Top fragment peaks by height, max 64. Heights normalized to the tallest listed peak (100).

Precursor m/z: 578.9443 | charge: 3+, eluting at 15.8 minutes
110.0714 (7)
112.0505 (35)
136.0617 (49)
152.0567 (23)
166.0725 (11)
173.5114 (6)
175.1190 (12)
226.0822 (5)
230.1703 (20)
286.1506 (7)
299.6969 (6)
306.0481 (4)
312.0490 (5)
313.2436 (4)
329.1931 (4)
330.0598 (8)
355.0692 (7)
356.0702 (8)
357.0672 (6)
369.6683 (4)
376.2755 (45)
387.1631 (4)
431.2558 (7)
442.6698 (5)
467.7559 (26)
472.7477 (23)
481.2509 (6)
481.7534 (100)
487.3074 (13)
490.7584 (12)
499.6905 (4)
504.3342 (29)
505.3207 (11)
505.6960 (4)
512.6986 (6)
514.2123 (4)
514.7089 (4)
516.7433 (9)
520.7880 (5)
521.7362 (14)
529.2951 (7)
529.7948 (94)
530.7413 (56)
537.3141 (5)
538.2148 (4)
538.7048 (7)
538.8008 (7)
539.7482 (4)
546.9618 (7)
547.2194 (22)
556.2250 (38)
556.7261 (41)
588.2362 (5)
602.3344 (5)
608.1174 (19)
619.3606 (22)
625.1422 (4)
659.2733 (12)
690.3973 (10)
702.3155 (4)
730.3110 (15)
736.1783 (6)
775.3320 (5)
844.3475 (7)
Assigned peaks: [(230.1703, "whole tag"), (376.2755, "y1"), (387.1631, "b3"), (487.3074, "y2-H2O"), (505.3207, "y2"), (514.2123, "b10-H2O^2"), (514.7089, "b10-NH3^2"), (588.2362, "b5"), (602.3344, "y3-NH3"), (619.3606, "y3"), (659.2733, "b6"), (690.3973, "y4"), (702.3155, "a7"), (730.3110, "b7"), (844.3475, "b8")]
ID: RDDNSAANNSANEK[TMT6plex] (confidence 99%)
PTMs: a TMT 6/10/11-plex tag on K14
Molecular formula: C64[13C]4H112N23[15N]O29
Theoretical neutral mass: 1733.8132 Da
Precursor mass error: -1.2 ppm
Matched intensity: 19%
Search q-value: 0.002
Species: Homo sapiens

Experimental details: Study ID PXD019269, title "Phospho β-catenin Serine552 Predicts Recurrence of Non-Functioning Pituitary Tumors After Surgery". The specimen is from Homo sapiens. Recorded for this sample: material: pituitary tumour tissue; clinical group: non-functioning pituitary tumour; extract: TiO2 phosphopeptide enrichment; tmt channels: non-invasive/non-recurrent (126), invasive (127, 129), recurrent (130); fraction: bRPLC fraction 10. The enzyme used for digestion was trypsin. Fragmentation by HCD; spectra measured on LTQ Orbitrap.